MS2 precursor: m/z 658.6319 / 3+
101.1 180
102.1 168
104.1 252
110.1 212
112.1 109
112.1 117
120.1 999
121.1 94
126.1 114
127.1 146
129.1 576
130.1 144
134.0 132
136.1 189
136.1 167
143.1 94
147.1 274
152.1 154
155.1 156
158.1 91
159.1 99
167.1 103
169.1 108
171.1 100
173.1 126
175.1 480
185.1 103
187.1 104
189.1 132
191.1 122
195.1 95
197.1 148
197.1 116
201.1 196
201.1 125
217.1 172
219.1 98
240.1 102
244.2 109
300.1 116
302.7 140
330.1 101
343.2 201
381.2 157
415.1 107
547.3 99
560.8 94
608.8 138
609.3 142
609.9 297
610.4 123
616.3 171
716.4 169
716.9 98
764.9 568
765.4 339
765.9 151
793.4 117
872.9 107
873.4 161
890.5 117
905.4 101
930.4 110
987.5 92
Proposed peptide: MSEPSLAVRPASSMSTS(+79.97)R
Chance of being right: 25%
Close rivals: MSEPSLAVRPASS(+79.97)MSTSR (prob. 25%); MSEPSLAVRPASSMS(+79.97)TSR (prob. 25%); MSEPSLAVRPAS(+79.97)SMSTSR (prob. 15%)
Measured neutral mass: 1972.874 Da
Fragment ions for the first candidate:
Imm-M 104.1
y1-NH3 158.1
y1 175.1
a2 191.1
b2-H2O 201.1
b2 219.1
y2-H3PO4 244.2
b3-H2O 330.1
b7 716.4
y14^2 765.4
y9-H3PO4 905.4

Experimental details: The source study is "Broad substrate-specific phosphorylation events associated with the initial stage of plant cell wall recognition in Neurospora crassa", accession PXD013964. The sample material stems from Neurospora crassa. Conditions of this sample: strain: FGSC 2489; genotype: wild type; medium: Vogel's salts, pre-grown on 2% sucrose; treatment: no carbon; time: 1 hour; extract: IMAC phosphopeptide enrichment. Acquisition was done on Q Exactive. Fragments were measured at unit resolution, so match them within 0.5 m/z.